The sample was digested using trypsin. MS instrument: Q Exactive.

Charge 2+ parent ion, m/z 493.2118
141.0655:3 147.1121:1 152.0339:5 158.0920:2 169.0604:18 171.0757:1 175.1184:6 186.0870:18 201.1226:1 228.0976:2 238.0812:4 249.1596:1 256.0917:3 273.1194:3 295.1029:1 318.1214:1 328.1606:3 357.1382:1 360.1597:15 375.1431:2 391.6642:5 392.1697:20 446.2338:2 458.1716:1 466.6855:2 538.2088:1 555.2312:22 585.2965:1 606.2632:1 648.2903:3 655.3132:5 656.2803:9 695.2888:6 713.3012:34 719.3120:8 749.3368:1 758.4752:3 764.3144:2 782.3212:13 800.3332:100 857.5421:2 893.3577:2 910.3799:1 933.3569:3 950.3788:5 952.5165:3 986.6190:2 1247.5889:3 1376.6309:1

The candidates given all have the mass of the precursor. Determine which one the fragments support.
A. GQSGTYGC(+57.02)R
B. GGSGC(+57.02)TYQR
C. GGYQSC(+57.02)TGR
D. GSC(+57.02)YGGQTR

A: GQSGTYGC(+57.02)R.

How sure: near certain, 99%
Assigned peaks: 158.0920 (a2), 169.0604 (b2-17), 175.1184 (y1), 186.0870 (b2), 256.0917 (b3-17), 273.1194 (b3), 318.1214 (y2-17), 375.1431 (y3-17), 391.6642 (y7-18(2+)), 392.1697 (y3), 538.2088 (y4-17), 555.2312 (y4), 656.2803 (y5), 695.2888 (y6-18), 713.3012 (y6), 782.3212 (y7-18), 800.3332 (y7), 910.3799 (y8-18)